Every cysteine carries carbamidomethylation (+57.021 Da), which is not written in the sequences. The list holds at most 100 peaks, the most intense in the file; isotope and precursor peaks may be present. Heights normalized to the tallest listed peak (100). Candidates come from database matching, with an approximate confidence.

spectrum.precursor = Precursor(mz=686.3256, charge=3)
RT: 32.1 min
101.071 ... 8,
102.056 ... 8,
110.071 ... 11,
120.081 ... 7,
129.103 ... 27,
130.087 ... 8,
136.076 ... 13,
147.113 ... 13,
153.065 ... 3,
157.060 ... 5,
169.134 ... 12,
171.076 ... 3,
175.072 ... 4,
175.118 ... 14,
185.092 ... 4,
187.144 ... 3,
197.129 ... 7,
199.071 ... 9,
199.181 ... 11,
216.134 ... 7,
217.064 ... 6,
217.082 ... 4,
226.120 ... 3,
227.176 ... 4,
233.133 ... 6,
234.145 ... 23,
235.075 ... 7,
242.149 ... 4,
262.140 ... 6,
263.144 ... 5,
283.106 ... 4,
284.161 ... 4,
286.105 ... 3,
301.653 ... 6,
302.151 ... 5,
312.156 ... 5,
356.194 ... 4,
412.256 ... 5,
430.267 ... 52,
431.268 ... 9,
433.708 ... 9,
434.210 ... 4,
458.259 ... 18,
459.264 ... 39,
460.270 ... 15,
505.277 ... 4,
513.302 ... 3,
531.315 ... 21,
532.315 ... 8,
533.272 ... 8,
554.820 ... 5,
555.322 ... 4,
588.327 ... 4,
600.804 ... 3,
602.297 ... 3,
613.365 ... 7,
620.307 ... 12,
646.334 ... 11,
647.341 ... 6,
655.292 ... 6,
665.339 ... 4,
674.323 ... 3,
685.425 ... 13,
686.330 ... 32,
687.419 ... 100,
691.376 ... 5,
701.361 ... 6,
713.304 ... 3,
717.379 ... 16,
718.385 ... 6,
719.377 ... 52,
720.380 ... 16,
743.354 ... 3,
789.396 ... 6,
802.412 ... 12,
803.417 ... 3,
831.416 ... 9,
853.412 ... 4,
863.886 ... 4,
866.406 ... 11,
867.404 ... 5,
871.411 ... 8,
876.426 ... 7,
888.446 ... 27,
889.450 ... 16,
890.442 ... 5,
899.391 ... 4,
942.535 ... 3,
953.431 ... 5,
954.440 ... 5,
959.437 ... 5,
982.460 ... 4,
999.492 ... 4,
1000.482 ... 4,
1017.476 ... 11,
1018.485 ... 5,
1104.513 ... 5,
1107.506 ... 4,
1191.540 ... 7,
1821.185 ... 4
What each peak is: {"102.056": "immonium E", "129.103": "y1-H2O", "130.087": "y1-NH3", "147.113": "y1", "157.060": "internal-SS-H2O", "169.134": "internal-PV-CO", "175.072": "internal-SS", "197.129": "internal-PV", "199.071": "internal-SE-H2O", "216.134": "y2-H2O", "217.064": "internal-SM(+15.99)-H2O", "217.082": "internal-SE", "234.145": "y2", "235.075": "internal-SM(+15.99)", "284.161": "internal-PVS", "301.653": "b6-H2O++", "356.194": "b4-CH4SO", "412.256": "y4-H2O", "430.267": "y4", "431.268": "y4 M+1", "433.708": "b8++", "434.210": "b8++ M+1", "505.277": "a5", "513.302": "y5-H2O", "531.315": "y5", "532.315": "y5 M+1", "533.272": "b5", "602.297": "b6-H2O", "620.307": "b6", "646.334": "y6", "647.341": "y6 M+1", "691.376": "a7", "701.361": "b7-H2O", "717.379": "y7", "718.385": "y7 M+1", "719.377": "b7", "720.380": "b7 M+1", "802.412": "b8-CH4SO", "803.417": "b8-CH4SO M+1", "831.416": "y8", "866.406": "b8", "867.404": "b8 M+1", "871.411": "y9-NH3", "888.446": "y9", "889.450": "y9 M+1", "953.431": "b9", "954.440": "b9 M+1", "999.492": "y10-H2O", "1017.476": "y10", "1018.485": "y10 M+1", "1104.513": "y11", "1191.540": "y12"}
Suggested sequence: KGSM(+15.99)ISVM(+15.99)SSEGNADTPVSK
Posterior probability: 99%
PTMs: oxidation on M4 and oxidation on M8
Elemental formula: C82H141N23O34S2
Theoretical neutral mass: 2055.9453 Da
Backbone bonds with an ion: 14 of 19
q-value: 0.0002
Protein: Neurofibromin (NF1, P21359)
Location: 874-893
Organism: Homo sapiens
Measured neutral mass: 2055.955 Da
Order not shown by the fragments: K1-I5, P17-V18

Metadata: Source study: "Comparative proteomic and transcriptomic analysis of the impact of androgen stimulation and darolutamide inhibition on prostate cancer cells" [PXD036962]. The material is from Homo sapiens. Sample details: strain: VCaP; material: prostate cancer cell line. Peptides were generated by digestion with trypsin. Measured on Q Exactive Plus (HCD).